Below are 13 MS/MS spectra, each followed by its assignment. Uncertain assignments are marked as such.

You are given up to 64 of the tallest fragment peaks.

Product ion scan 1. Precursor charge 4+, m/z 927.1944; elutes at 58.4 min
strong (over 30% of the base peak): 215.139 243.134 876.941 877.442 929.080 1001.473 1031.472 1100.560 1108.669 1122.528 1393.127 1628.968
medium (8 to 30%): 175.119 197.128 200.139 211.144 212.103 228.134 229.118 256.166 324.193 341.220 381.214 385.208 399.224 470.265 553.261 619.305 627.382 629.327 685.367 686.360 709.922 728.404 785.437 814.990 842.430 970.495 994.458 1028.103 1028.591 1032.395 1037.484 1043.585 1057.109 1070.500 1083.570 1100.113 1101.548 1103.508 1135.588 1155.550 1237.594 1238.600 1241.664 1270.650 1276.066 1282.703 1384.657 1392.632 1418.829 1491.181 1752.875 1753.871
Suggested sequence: EIVGVVEPVPHD(+14.02)ETYC(+57.02)DPASLFHVSNDYSFIR
Assignment confidence: 0.10
Other contenders: EIVGVVEPVPHDETYC(+57.02)D(+14.02)PASLFHVSNDYSFIR, 0.10; EIVGVVEPVPHDE(+14.02)TYC(+57.02)DPASLFHVSNDYSFIR, 0.10; other, 0.70
Annotated peaks, taking the likeliest candidate:
y1: 175.119
a2: 215.139
b2: 243.134
internal-VGV: 256.166
b3-18: 324.193
b4-18: 381.214
internal-GVVE: 385.208
b4: 399.224
y10(2+): 619.305
y5: 685.367
y15(2+): 876.941
y15(2+) M+1: 877.442
y8: 1001.473
y10: 1237.594
y10 M+1: 1238.600
y11: 1384.657
y23(2+): 1392.632
y23(2+) M+1: 1393.127
y15: 1752.875
y15 M+1: 1753.871

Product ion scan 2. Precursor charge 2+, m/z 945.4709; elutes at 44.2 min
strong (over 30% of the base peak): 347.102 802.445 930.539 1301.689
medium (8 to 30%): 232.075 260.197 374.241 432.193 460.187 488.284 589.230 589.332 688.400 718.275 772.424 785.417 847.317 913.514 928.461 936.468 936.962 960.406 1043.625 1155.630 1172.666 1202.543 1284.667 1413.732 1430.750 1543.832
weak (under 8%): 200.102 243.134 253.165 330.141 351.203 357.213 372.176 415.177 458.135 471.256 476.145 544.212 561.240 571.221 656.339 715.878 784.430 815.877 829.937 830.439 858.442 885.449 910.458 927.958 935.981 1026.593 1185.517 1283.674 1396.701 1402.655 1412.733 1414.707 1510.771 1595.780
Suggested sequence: C(+71.04)GDLEEELKNVTNNLK
Assignment confidence: 0.90
Other contenders: nothing close
Modifications: propionamide on C1
Annotated peaks:
b2: 232.075
internal-LE: 243.134
y2: 260.197
internal-TNN: 330.141
b3: 347.102
y3-17: 357.213
internal-LEE: 372.176
y3: 374.241
a4: 432.193
b4: 460.187
y4-17: 471.256
y4: 488.284
b5-18: 571.221
b5: 589.230
y5: 589.332
y6: 688.400
y12(2+): 715.878
b6: 718.275
y13(2+): 772.424
y7-18: 784.430
y7-17: 785.417
y7: 802.445
b14(2+): 815.877
y14(2+): 829.937
y14(2+) M+1: 830.439
b7: 847.317
y15(2+): 858.442
y8-17: 913.514
y8: 930.539
parent-18(2+): 936.468
parent-17(2+): 936.962
b8: 960.406
y9-17: 1026.593
y9: 1043.625
y10-17: 1155.630
y10: 1172.666
b10-17: 1185.517
b10: 1202.543
b12: 1402.655
y12-18: 1412.733
y12-17: 1413.732
y12: 1430.750
y13: 1543.832

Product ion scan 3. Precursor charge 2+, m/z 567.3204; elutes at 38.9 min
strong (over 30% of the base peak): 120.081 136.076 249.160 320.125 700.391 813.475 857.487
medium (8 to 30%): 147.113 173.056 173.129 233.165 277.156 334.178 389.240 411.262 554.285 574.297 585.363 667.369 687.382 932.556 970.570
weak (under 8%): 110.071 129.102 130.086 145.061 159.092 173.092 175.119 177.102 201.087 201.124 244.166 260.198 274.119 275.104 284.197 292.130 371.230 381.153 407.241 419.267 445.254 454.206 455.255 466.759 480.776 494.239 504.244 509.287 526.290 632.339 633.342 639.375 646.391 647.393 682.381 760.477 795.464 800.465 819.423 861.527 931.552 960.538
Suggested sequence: YLGLLE(+57.02)NVR
Assignment confidence: 0.30
Other contenders: other, 0.70
Annotated peaks:
Imm-Y: 136.076
y1: 175.119
a2: 249.160
b2: 277.156
internal-LGL: 284.197
b3: 334.178
y4: 574.297
y5: 687.382
y6: 800.465
y7: 857.487
y8: 970.570

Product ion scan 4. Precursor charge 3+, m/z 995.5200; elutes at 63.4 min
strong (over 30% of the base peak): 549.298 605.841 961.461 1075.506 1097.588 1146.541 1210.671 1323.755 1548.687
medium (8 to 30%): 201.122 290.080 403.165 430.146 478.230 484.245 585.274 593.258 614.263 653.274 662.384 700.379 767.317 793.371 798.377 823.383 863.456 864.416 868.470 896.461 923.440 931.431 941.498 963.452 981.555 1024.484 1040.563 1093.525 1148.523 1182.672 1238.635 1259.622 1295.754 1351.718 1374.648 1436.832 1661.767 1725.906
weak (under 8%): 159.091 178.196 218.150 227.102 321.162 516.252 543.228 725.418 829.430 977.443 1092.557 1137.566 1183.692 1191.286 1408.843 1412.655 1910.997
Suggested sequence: unidentified

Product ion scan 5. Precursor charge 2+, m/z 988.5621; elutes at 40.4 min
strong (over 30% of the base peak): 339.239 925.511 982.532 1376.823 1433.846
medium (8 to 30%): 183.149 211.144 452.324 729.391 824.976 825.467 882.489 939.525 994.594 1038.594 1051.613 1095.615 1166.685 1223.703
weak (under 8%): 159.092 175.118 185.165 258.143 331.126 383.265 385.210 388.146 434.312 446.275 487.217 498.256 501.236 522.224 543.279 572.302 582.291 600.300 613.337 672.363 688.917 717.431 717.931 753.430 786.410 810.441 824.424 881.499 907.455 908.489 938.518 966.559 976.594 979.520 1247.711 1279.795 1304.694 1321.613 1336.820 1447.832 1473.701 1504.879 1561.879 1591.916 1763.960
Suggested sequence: VLD(+57.02)SGAPIKIPVGPETLGR
Assignment confidence: 0.50
Other contenders: VLD(+57.02)SAGPIKIPVGPETLGR, 0.25; other, 0.25
Annotated peaks, taking the likeliest candidate:
y1: 175.118
internal-PI-28: 183.149
a2: 185.165
internal-PI: 211.144
internal-PIK: 339.239
b3: 385.210
internal-D(+57.02)SGA: 388.146
y4: 446.275
internal-PIKI: 452.324
internal-PETLG: 498.256
a6: 572.302
b6-18: 582.291
b6: 600.300
y6: 672.363
y13(2+): 688.917
y7: 729.391
b8: 810.441
y17(2+): 882.489
y9-17: 908.489
y9: 925.511
b9: 938.518
y10: 1038.594
b10: 1051.613
y11: 1166.685
y12: 1279.795
y13: 1376.823
y15: 1504.879
y16: 1591.916
y17: 1763.960

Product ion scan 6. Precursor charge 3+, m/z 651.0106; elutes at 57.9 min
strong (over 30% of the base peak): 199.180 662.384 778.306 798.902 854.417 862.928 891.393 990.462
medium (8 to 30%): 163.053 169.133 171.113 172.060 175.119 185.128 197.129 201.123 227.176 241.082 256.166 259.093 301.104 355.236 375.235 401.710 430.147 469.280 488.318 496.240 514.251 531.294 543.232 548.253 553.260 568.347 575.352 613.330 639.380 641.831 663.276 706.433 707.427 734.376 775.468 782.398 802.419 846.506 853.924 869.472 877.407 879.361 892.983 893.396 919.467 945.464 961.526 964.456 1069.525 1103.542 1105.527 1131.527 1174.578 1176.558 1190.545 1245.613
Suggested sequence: unassigned

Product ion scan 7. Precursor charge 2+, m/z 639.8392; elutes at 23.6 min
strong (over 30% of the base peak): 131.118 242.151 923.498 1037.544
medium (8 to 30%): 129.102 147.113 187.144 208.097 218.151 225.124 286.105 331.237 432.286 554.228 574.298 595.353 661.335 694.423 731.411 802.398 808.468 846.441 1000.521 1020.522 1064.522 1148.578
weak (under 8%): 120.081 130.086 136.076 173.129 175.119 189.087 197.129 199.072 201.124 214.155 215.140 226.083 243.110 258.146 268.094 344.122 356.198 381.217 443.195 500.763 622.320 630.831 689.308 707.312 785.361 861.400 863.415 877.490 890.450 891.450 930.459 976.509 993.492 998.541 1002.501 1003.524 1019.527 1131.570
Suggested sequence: LQNN(+0.98)NVYTIAK
Assignment confidence: 0.95
Other contenders: nothing close
Modifications: deamidation on N4
Annotated peaks:
y1-18: 129.102
y1-17: 130.086
Imm-Y: 136.076
y1: 147.113
internal-TI-28: 187.144
internal-TI-18: 197.129
y2-17: 201.124
a2: 214.155
internal-TI: 215.140
y2: 218.151
b2-17: 225.124
b2: 242.151
internal-QN: 243.110
y3: 331.237
internal-NN(+0.98)N: 344.122
b3: 356.198
y4: 432.286
internal-NN(+0.98)NV: 443.195
y10-18(2+): 574.298
y5: 595.353
parent-18(2+): 630.831
y6: 694.423
y7: 808.468
y8: 923.498
b8-18: 930.459
y9-18: 1019.527
y9-17: 1020.522
y9: 1037.544
y10-17: 1148.578

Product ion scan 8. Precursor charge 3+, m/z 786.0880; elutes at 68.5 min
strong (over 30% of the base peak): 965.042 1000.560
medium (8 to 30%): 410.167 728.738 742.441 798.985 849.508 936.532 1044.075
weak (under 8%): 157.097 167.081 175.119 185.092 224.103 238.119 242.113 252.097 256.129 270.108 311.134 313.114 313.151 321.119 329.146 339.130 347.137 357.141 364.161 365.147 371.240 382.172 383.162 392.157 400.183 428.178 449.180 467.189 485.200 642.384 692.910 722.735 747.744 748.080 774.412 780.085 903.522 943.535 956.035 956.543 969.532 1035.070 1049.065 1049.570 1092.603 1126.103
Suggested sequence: DGPSAGC(+71.04)TIVTALLSLAMGRPVR
Assignment confidence: 0.90
Other contenders: nothing close
Modifications: propionamide on C7
Annotated peaks:
internal-PS-28: 157.097
internal-PS-18: 167.081
y1: 175.119
internal-PS: 185.092
internal-PSA-18: 238.119
a3: 242.113
b3-18: 252.097
internal-PSA: 256.129
b3: 270.108
internal-GPSA: 313.151
a4: 329.146
b4-18: 339.130
b4: 357.141
y3: 371.240
a5: 400.183
b5-18: 410.167
b5: 428.178
b6-18: 467.189
b6: 485.200
y12(2+): 642.384
y13(2+): 692.910
y21(3+): 728.738
y14(2+): 742.441
y22(3+): 747.744
y22(3+) M+1: 748.080
parent-18(3+): 780.085
y15(2+): 798.985
y16(2+): 849.508
y17(2+): 936.532
y18-18(2+): 956.035
y18-18(2+) M+1: 956.543
y18(2+): 965.042
y9-17: 969.532
y19(2+): 1000.560
y20-18(2+): 1035.070
y20(2+): 1044.075
y21(2+): 1092.603

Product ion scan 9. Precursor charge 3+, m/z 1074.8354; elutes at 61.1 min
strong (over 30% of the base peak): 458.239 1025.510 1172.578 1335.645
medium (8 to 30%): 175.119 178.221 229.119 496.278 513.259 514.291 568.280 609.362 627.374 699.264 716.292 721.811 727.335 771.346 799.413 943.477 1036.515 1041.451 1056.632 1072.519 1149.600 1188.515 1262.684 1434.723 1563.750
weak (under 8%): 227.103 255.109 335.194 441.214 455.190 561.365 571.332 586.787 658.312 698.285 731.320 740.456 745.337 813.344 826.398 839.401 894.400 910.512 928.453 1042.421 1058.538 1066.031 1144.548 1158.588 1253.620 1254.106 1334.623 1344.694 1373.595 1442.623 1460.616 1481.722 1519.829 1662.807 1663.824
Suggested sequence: VGDTNDNPPMFGQSVVEVYFPENNIPGER with an M+1 precursor
Assignment confidence: 0.99
Other contenders: nothing close
Modifications: none
Annotated peaks:
y1: 175.119
internal-PE: 227.103
internal-VE: 229.119
y4-17: 441.214
internal-PENN: 455.190
y4: 458.239
y9(2+): 513.259
internal-PENNI: 568.280
y5: 571.332
y10(2+): 586.787
internal-PPMFGQ: 658.312
b7-18: 698.285
b7-17: 699.264
b7: 716.292
y7: 799.413
b8: 813.344
y8: 928.453
y9: 1025.510
b10: 1041.451
y10: 1172.578
b11: 1188.515
y22(2+): 1253.620
y11: 1335.645
b13: 1373.595
y12: 1434.723
b14-18: 1442.623
b14: 1460.616
y13: 1563.750
y14: 1662.807
y14 M+1: 1663.824

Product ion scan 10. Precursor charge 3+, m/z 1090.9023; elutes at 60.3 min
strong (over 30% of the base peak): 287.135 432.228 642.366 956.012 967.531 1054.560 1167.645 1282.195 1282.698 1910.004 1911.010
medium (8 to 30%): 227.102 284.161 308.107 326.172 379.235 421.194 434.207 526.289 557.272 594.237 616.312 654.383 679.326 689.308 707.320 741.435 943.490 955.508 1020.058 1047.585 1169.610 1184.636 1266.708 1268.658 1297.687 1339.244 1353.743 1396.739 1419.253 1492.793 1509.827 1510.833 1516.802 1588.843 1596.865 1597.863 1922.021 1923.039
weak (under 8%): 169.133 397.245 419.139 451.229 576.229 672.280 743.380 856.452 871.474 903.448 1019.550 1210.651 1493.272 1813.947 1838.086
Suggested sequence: TGQFC(+57.02)LPVSLEKPPQ(+0.98)AYSVLSPEVPLPGMK
Assignment confidence: 0.90
Other contenders: nothing close
Modifications: carbamidomethylation on C5 and deamidation on Q15
Annotated peaks:
internal-PQ(+0.98): 227.102
internal-PVS: 284.161
b3: 287.135
internal-FC(+57.02): 308.107
internal-PEV: 326.172
internal-LPVS: 397.245
internal-FC(+57.02)L: 421.194
y4: 432.228
b4: 434.207
internal-PVSLE: 526.289
b5-18: 576.229
b5: 594.237
y6: 642.366
internal-PVSLEK: 654.383
a6: 679.326
b6-18: 689.308
b6: 707.320
y7: 741.435
b8: 903.448
y18(2+): 956.012
y9: 967.531
y19(2+): 1020.058
y10: 1054.560
y11: 1167.645
y22(2+): 1184.636
y12: 1266.708
y24(2+): 1282.698
y25(2+): 1339.244
y13: 1353.743
y26(2+): 1419.253
y27(2+): 1492.793
y14: 1516.802
y17: 1813.947
y18: 1911.010

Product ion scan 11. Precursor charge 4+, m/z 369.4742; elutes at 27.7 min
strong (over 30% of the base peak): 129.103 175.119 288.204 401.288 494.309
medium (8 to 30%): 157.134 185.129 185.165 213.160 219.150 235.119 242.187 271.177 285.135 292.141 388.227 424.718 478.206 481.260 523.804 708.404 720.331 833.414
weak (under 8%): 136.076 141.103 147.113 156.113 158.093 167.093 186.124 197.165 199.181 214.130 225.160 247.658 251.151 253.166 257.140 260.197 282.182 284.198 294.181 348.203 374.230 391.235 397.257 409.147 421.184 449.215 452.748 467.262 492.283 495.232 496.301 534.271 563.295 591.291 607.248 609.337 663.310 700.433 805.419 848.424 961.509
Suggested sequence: LKLEPH(+57.02)EGLLLR
Assignment confidence: 0.65
Other contenders: other, 0.35
Annotated peaks:
y1-17: 158.093
y1: 175.119
b2-17: 225.160
b2: 242.187
y2-17: 271.177
b5-18(2+): 282.182
internal-GLL: 284.198
y2: 288.204
b6(2+): 388.227
y3: 401.288
internal-EPH(+57.02): 421.184
b7(2+): 452.748
internal-PH(+57.02)EG: 478.206
b8(2+): 481.260
internal-LEPH(+57.02): 534.271
internal-PH(+57.02)EGL: 591.291
y6: 700.433
b8: 961.509

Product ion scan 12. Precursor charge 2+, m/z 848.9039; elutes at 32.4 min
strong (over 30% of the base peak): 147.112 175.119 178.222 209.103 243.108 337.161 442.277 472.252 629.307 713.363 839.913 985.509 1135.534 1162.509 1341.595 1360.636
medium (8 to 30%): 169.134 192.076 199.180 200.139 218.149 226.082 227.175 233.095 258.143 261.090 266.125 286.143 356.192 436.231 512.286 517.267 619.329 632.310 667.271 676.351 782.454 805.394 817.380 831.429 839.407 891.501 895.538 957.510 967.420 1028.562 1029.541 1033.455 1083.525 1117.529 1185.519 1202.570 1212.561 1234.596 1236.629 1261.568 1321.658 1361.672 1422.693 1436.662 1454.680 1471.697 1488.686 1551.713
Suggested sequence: AHQVVED(+57.02)GYEFFAK
Assignment confidence: 0.35
Other contenders: AHQVVEDGYE(+57.02)FFAK, 0.35; other, 0.30
Annotated peaks, taking the likeliest candidate:
y1: 147.112
y2-18: 200.139
b2: 209.103
y2: 218.149
b3: 337.161
b4: 436.231
y4: 512.286
y8: 1033.455
y9: 1162.509
b10: 1185.519
y10: 1261.568
y11: 1360.636
y12: 1488.686

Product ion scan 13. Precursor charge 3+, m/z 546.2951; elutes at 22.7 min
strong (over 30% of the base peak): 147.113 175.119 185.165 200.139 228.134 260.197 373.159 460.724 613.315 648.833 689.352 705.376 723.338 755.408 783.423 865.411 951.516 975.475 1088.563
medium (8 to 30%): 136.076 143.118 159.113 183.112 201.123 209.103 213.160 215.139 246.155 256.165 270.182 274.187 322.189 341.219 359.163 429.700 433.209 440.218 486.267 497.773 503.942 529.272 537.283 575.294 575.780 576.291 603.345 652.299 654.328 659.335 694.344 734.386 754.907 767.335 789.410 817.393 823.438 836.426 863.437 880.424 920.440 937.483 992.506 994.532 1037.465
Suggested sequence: AGVLAHLE(+57.02)EERDLK
Assignment confidence: 0.70
Other contenders: other, 0.30
Annotated peaks:
y1: 147.113
a3: 200.139
b3: 228.134
y2: 260.197
internal-GVL: 270.182
internal-LAH: 322.189
b4: 341.219
y9(2+): 613.315
y10(2+): 648.833
b12(2+): 689.352
y11(2+): 705.376
y12(2+): 754.907
y12(2+) M+1: 755.408
y13(2+): 783.423
y6: 789.410
y7: 975.475
y8: 1088.563

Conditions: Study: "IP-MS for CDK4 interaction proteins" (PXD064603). This sample is of Homo sapiens origin. Flag immunoprecipitation-mass spectrometry was used to find proteins that interact with CDK4, seeking deubiquitinases that control CDK4 stability. HEK-293T cells were transfected with Flag-tagged CDK4 or an empty Flag vector and the anti-Flag pull-downs were compared. Digestion of the proteins employed trypsin. Instrument used: Orbitrap Fusion Lumos. Fragmentation used: HCD.